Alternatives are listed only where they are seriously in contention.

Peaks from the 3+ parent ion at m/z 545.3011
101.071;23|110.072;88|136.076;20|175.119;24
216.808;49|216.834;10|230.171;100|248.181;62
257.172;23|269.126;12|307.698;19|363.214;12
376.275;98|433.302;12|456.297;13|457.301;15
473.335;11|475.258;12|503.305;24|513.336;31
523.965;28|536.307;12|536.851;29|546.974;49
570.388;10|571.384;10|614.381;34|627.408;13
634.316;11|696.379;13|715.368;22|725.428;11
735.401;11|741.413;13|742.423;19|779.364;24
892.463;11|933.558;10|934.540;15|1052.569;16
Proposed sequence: (+229.16)-M(+15.99)PSMSIQTHK(+229.16), favoured; else (+229.16)-MPSM(+15.99)SIQTHK(+229.16), outside chance
Protein: AHNAK nucleoprotein (Ahnak, A0ABK0LFP9)
Taxon: Rattus norvegicus
Fragment ions for the leading candidate: 230.171 whole tag | 376.275 y1 | 110.072 imm H | 614.381 y3 | 513.336 y2 | 523.965 parent-CH4SO^3 | 779.364 b5 | 101.071 imm Q | 257.172 y2^2 | 715.368 b5-CH4SO | 307.698 y3^2 | 363.214 y4-NH3^2 | 892.463 b6 | 725.428 y4-NH3

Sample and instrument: Sample: Rattus norvegicus. The sample: material: adenohypophysis; multiplexed conditions: negative control and GnRH (gonadorelin) treated. enzyme=trypsin. Run on Q Exactive HF, fragmented with HCD.